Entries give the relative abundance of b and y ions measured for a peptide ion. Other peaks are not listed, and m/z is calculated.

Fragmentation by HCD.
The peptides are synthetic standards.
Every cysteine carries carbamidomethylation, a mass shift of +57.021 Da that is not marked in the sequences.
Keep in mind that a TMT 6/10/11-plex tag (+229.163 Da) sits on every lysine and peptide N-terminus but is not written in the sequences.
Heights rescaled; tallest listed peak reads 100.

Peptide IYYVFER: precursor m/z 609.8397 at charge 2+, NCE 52
175.12 → 100 [y1]
304.16 → 12 [y2]
343.25 → 94 [b1]
451.23 → 4 [y3]
506.32 → 64 [b2]
550.30 → 2 [y4]
669.38 → 19 [b3]
713.36 → 2 [y5]
768.45 → 2 [b4]
876.43 → 1 [y6]

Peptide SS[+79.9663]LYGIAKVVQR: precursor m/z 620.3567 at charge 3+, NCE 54
175.12 → 100 [y1]
303.18 → 17 [y2]
317.20 → 43 [b1]
402.25 → 17 [y3]
484.20 → 3 [b2]
501.31 → 10 [y4]
929.61 → 2 [y6]
1099.71 → 3 [y8]
1262.78 → 3 [y9]

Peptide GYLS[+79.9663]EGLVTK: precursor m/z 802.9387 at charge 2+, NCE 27
287.19 → 13 [b1]
376.28 → 75 [y1]
450.26 → 47 [b2]
477.32 → 94 [y2]
563.34 → 57 [b3]
576.39 → 61 [y3]
689.48 → 18 [y4]
746.50 → 100 [y5]
859.38 → 19 [b5]
875.54 → 90 [y6]
1029.49 → 24 [b7]
1042.54 → 15 [y7]
1128.55 → 24 [b8]

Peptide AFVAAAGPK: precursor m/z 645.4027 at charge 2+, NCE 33
301.21 → 84 [b1]
372.23 → 2 [y6(2+)]
376.28 → 31 [y1]
448.28 → 88 [b2]
473.33 → 65 [y2]
530.35 → 100 [y3]
547.34 → 85 [b3]
601.39 → 67 [y4]
618.38 → 70 [b4]
672.42 → 60 [y5]
689.42 → 54 [b5]
743.46 → 72 [y6]
760.46 → 48 [b6]
817.48 → 28 [b7]
842.53 → 26 [y7]
989.60 → 23 [y8]

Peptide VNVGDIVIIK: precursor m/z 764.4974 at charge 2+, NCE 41
329.24 → 65 [b1]
376.28 → 83 [y1]
443.28 → 76 [b2]
489.36 → 50 [y2]
542.35 → 19 [b3]
543.36 → 3 [y8(2+)]
599.37 → 8 [b4]
600.38 → 1 [y9(2+)]
602.44 → 33 [y3]
701.51 → 15 [y4]
714.40 → 100 [b5]
814.60 → 12 [y5]
827.48 → 38 [b6]
926.55 → 35 [b7]
929.62 → 2 [y6]
986.64 → 8 [y7]
1039.63 → 15 [b8]
1085.71 → 3 [y8]
1152.72 → 4 [b9]
1199.76 → 5 [y9]

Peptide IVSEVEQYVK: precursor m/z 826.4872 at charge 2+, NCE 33
343.25 → 100 [b1]
376.28 → 98 [y1]
442.32 → 59 [b2]
475.34 → 40 [y2]
529.35 → 20 [b3]
638.41 → 34 [y3]
658.40 → 48 [b4]
757.47 → 37 [b5]
766.47 → 35 [y4]
886.51 → 38 [b6]
895.51 → 40 [y5]
994.58 → 26 [y6]
1014.57 → 30 [b7]
1123.62 → 15 [y7]
1177.63 → 27 [b8]
1210.65 → 45 [y8]
1276.70 → 21 [b9]
1309.72 → 45 [y9]

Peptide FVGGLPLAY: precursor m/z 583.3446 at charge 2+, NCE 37
182.08 → 12 [y1]
253.12 → 6 [y2]
377.24 → 4 [b1]
463.26 → 2 [y4]
476.31 → 4 [b2]
533.33 → 3 [b3]
590.35 → 39 [b4]
703.43 → 100 [b5]
800.49 → 3 [b6]
913.57 → 8 [b7]
984.61 → 1 [b8]

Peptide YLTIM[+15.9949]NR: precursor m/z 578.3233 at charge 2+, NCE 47
175.12 → 70 [y1]
289.16 → 26 [y2]
393.23 → 100 [b1]
506.32 → 81 [b2]
607.37 → 89 [b3]
720.45 → 14 [b4]
867.48 → 3 [b5]

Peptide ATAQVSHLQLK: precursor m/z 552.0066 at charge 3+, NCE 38
301.21 → 6 [b1]
376.28 → 67 [y1]
402.26 → 8 [b2]
434.28 → 18 [y5(2+)]
462.76 → 44 [b7(2+)]
473.29 → 26 [b3]
477.80 → 7 [y6(2+)]
489.36 → 69 [y2]
519.30 → 18 [b8(2+)]
583.33 → 16 [b9(2+)]
601.35 → 77 [b4]
617.42 → 100 [y3]
639.87 → 3 [b10(2+)]
677.41 → 4 [y10(2+)]
700.42 → 50 [b5]
730.50 → 66 [y4]
787.45 → 90 [b6]
867.56 → 9 [y5]
924.51 → 4 [b7]
954.59 → 9 [y6]
1053.66 → 2 [y7]

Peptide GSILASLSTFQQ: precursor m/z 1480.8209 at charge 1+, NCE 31
147.08 → 1 [y1]
275.14 → 7 [y2]
287.19 → 7 [b1]
374.22 → 26 [b2]
422.20 → 4 [y3]
487.31 → 61 [b3]
523.25 → 3 [y4]
600.39 → 99 [b4]
610.28 → 2 [y5]
671.43 → 100 [b5]
723.37 → 2 [y6]
758.46 → 98 [b6]
810.40 → 1 [y7]
871.55 → 64 [b7]
881.44 → 1 [y8]
958.58 → 61 [b8]
1059.62 → 27 [b9]
1206.69 → 18 [b10]
1334.75 → 31 [b11]

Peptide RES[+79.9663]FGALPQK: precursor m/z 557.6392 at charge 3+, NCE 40
193.64 → 4 [b1(2+)]
258.16 → 7 [b2(2+)]
301.20 → 30 [y3(2+)]
341.66 → 9 [b3(2+)]
376.28 → 51 [y1]
386.27 → 5 [b1]
443.70 → 42 [b5(2+)]
479.22 → 27 [b6(2+)]
504.33 → 34 [y2]
515.31 → 5 [b2]
535.77 → 3 [b7(2+)]
601.39 → 100 [y3]
714.47 → 8 [y4]
785.51 → 2 [y5]
957.44 → 2 [b6]

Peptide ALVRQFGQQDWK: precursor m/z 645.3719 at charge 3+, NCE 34
301.21 → 15 [b1]
335.23 → 12 [b4(2+)]
376.28 → 31 [y1]
399.26 → 4 [b5(2+)]
403.22 → 2 [y4(2+)]
414.29 → 13 [b2]
472.80 → 2 [b6(2+)]
501.31 → 4 [b7(2+)]
513.36 → 15 [b3]
562.36 → 75 [y2]
565.34 → 8 [b8(2+)]
629.37 → 10 [b9(2+)]
669.46 → 3 [b4]
677.38 → 21 [y3]
686.88 → 100 [b10(2+)]
711.38 → 2 [y9(2+)]
760.91 → 5 [y10(2+)]
779.92 → 5 [b11(2+)]
805.44 → 10 [y4]
817.45 → 7 [y11(2+)]
933.50 → 2 [y5]
944.59 → 1 [b6]
990.52 → 5 [y6]
1001.61 → 1 [b7]
1129.67 → 2 [b8]
1137.59 → 2 [y7]
1372.75 → 3 [b10]

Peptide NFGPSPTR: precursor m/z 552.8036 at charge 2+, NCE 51
175.12 → 100 [y1]
276.17 → 3 [y2]
344.21 → 64 [b1]
373.22 → 12 [y3]
460.25 → 3 [y4]
491.28 → 34 [b2]
548.30 → 63 [b3]
557.30 → 7 [y5]
614.33 → 8 [y6]
645.36 → 5 [b4]
732.39 → 10 [b5]
761.39 → 3 [y7]